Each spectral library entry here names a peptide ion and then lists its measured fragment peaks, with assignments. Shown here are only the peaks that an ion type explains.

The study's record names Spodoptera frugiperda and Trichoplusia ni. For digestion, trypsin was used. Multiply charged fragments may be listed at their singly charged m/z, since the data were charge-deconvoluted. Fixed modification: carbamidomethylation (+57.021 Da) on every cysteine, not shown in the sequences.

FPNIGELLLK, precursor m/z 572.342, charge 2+
(120.081 1000) [imm. F] (129.102 335) [y1-H2O] (130.086 257) [y1-NH3] (147.113 545) [y1] (184.108 88) [internal-PN-CO] (187.072 56) [internal-GE]
(200.139 196) [internal-NI-CO] (212.103 593) [internal-PN] (217.133 236) [a2] (227.175 62) [internal-LL] (228.134 89) [internal-NI] (245.129 157) [b2]
(260.197 359) [y2] (300.155 279) [internal-IGE] (325.187 161) [internal-PNI] (359.172 115) [b3] (373.281 96) [y3] (413.241 221) [internal-IGEL]
(486.365 134) [y4] (511.254 64) [internal-PNIGE] (624.337 98) [internal-PNIGEL] (672.429 501) [y6] (785.513 234) [y7] (882.532 68) [y8-NH3]
(899.555 331) [y8] (979.588 81) [y9-NH3] (996.607 247) [y9]
Est. probability: 99%

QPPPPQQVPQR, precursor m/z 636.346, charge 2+
(167.118 55) [internal-PP-CO] (175.119 109) [y1] (195.113 70) [internal-PP] (198.124 81) [a2] (208.108 523) [b2-H2O] (209.092 345) [b2-NH3]
(226.119 75) [b2] (306.143 101) [b3-NH3] (323.172 36) [b3] (354.177 29) [internal-PQQ] (383.204 47) [y3-NH3] (400.230 247) [y3]
(420.225 44) [b4] (453.246 25) [internal-PQQV] (499.299 57) [y4] (548.284 42) [internal-PPPQQ] (550.299 36) [internal-PPQQV] (627.357 77) [y5]
(647.352 44) [internal-PPPQQV] (738.392 22) [y6-NH3] (755.416 52) [y6] (835.443 42) [y7-NH3] (852.468 538) [y7] (932.498 36) [y8-NH3]
(949.521 1000) [y8] (1029.549 42) [y9-NH3] (1046.574 890) [y9]
Est. probability: 99%

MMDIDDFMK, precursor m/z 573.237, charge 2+
(120.081 826) [imm. F] (129.102 634) [y1-H2O] (130.086 410) [y1-NH3] (147.113 797) [y1] (235.093 1000) [a2] (278.153 642) [y2]
(344.145 504) [internal-DID] (425.222 538) [y3] (459.172 552) [internal-DIDD] (540.249 377) [y4] (655.276 409) [y5] (768.358 353) [y6]
(883.387 800) [y7] (1014.428 373) [y8]
Est. probability: 99%

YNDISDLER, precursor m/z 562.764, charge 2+
(136.076 1000) [imm. Y] (158.092 37) [y1-NH3] (175.119 251) [y1] (201.123 73) [internal-IS] (230.077 49) [internal-ND] (261.087 96) [b2-NH3]
(278.114 122) [b2] (376.113 67) [b3-NH3] (393.140 144) [b3] (417.246 223) [y3] (532.273 46) [y4] (619.305 391) [y5]
(732.388 191) [y6] (847.415 238) [y7] (944.432 35) [y8-NH3] (961.458 120) [y8]
Est. probability: 99%